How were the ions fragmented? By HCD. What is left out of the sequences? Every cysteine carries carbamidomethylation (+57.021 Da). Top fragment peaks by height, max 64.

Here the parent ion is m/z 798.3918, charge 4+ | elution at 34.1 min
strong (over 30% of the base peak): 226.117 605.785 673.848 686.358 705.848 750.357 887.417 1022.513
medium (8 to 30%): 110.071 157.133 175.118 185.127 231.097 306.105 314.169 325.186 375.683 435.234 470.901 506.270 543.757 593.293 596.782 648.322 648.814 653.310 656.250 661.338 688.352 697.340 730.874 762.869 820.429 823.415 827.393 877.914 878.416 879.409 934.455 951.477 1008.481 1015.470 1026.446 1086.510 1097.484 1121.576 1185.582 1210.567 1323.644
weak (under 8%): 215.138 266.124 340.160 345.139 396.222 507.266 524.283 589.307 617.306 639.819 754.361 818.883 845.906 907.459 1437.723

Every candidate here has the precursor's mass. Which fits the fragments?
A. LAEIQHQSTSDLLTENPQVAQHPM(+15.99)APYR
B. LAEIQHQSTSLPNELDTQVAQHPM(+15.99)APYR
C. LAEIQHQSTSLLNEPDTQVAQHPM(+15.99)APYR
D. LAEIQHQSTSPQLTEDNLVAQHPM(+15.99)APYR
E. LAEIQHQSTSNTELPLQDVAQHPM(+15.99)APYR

A - LAEIQHQSTSDLLTENPQVAQHPM(+15.99)APYR. b and y ions matched to peaks: 25 for A, 17 for B, 18 for C, 17 for D and 18 for E.

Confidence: 99%
Annotation:
ion	m/z
y1 +R	175.118
y3 +PY	435.234
y4 +A	506.270
y5 +M(+15.99)	653.310
y6 +P	750.357
y6^2	375.683
y7 +H	887.417
y8 +Q	1015.470
y9 +A	1086.510
y9^2	543.757
y10 +V	1185.582
y10^2	593.293
y12^2 +PQ	705.848
y12^3	470.901
y13^2 +N	762.869
y14^2 +E	827.393
y15^2 +T	877.914
y16^2 +L	934.455
b2 +LA	185.127
b3 +E	314.169
b7	820.429
b8 +S	907.459
b11 +TSD	1210.567
b11^2	605.785
b12 +L	1323.644
y5-64	589.307
y6-64	686.358
y7-64	823.415
y8-64	951.477
y9-64	1022.513
y10-64	1121.576
y11-17^2	648.814
y12-64^2	673.848
y12-17^2	697.340
y13-64^2	730.874
y13-17^2	754.361
y14-17^2	818.883
b11-18^2	596.782
a2	157.133
int LT	215.138
int PQ	226.117
int TE	231.097
int QH	266.124
int PQV	325.186
int NPQ	340.160
int TEN	345.139
int PQVA	396.222
int IQHQ	507.266
int PQVAQ	524.283
int PQVAQH	661.338
imm H	110.071
y15^2 M+1	878.416